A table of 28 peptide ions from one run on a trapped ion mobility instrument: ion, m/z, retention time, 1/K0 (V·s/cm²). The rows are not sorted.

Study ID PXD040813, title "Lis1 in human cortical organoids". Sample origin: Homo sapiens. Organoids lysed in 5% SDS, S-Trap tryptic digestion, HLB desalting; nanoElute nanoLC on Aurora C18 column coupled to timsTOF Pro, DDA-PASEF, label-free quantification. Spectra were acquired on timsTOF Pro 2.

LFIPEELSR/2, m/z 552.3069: 53.8 min, 1/K0 0.832
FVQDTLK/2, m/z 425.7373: 19.2 min, 1/K0 0.760
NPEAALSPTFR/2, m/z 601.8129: 37.0 min, 1/K0 0.879
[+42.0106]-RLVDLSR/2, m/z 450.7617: 42.4 min, 1/K0 0.794
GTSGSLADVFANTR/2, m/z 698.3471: 49.0 min, 1/K0 0.956
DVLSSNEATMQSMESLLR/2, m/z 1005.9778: 78.1 min, 1/K0 1.116
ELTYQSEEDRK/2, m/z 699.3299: 10.3 min, 1/K0 0.921
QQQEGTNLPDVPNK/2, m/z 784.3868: 27.1 min, 1/K0 0.998
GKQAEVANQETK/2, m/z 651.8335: 2.7 min, 1/K0 0.892
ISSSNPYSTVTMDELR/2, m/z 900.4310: 50.6 min, 1/K0 1.058
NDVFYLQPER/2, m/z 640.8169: 45.3 min, 1/K0 0.905
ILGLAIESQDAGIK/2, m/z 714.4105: 57.2 min, 1/K0 0.967
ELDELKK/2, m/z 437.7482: 8.9 min, 1/K0 0.761
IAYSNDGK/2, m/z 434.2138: 5.9 min, 1/K0 0.740
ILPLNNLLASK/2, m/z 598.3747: 60.6 min, 1/K0 0.872
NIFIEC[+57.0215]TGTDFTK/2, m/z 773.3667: 53.4 min, 1/K0 0.969
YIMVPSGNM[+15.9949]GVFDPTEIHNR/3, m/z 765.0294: 56.1 min, 1/K0 0.910
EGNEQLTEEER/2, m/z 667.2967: 12.1 min, 1/K0 0.890
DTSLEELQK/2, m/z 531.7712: 27.1 min, 1/K0 0.835
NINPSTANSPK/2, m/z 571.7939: 9.6 min, 1/K0 0.863
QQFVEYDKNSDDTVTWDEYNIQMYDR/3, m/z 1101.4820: 62.5 min, 1/K0 1.001
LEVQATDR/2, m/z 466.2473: 12.4 min, 1/K0 0.787
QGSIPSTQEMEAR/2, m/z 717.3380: 25.2 min, 1/K0 0.942
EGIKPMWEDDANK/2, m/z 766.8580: 33.1 min, 1/K0 0.975
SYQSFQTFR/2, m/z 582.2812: 32.4 min, 1/K0 0.866
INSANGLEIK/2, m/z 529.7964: 24.2 min, 1/K0 0.819
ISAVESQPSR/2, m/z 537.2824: 10.9 min, 1/K0 0.843
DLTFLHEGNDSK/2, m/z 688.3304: 36.4 min, 1/K0 0.918